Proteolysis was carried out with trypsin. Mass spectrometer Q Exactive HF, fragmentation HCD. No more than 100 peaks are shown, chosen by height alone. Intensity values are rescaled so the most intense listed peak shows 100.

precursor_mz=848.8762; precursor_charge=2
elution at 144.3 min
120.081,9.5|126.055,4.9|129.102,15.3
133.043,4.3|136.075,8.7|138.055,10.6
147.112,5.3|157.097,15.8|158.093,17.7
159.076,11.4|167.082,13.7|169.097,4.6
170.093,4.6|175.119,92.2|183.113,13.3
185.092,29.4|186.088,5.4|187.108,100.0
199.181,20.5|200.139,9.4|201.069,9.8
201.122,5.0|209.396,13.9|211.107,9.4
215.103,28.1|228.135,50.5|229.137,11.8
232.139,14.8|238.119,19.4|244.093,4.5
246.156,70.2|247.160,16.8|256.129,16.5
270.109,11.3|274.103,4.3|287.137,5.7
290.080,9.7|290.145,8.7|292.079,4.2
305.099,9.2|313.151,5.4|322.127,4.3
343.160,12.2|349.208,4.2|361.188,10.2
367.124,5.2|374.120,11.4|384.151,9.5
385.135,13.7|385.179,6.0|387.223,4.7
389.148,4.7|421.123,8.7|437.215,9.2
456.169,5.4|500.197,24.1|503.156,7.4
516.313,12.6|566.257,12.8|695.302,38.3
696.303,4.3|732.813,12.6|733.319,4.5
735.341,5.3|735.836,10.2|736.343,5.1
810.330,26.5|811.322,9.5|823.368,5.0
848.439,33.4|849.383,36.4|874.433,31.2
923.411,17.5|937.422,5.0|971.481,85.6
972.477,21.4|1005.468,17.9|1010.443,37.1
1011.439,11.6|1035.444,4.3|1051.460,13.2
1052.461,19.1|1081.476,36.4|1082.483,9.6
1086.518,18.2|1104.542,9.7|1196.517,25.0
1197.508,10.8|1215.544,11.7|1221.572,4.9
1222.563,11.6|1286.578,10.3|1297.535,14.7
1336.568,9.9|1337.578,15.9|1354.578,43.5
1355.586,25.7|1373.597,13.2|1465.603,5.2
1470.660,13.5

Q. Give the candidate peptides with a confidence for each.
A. {"DVQGTDASLDEEFDR": "very strong, 99%"}

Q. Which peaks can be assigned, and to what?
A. 175.119 is y1 +R | 290.145 is y2 +D | 437.215 is y3 +F | 566.257 is y4 +E | 695.302 is y5 +E | 810.330 is y6 +D | 923.411 is y7 +L | 1010.443 is y8 +S | 1081.476 is y9 +A | 1196.517 is y10 +D | 1297.535 is y11 +T | 1354.578 is y12 +G | 215.103 is b2 +DV | 343.160 is b3 +Q | 158.093 is y1-NH3 | 1336.568 is y12-H2O | 1465.603 is y13-NH3 | 732.813 is y13-H2O++ | 187.108 is a2 | 274.103 is int(GTD) | 287.137 is int(QGT) | 374.120 is int(DEE) | 120.081 is Imm-F | 696.303 is y5 M+1 | 733.319 is y13-H2O++ M+1 | 1011.439 is y8 M+1 | 1082.483 is y9 M+1 | 1337.578 is y12-H2O M+1 | 1355.586 is y12 M+1

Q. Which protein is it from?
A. Band 7 domain-containing protein (STOML2, A0ABI7WXV1), residues 407 to 421.

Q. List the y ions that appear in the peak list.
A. y1, y2, y3, y4, y5, y6, y7, y8, y9, y10, y11 and y12.

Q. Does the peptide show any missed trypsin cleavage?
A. There are none.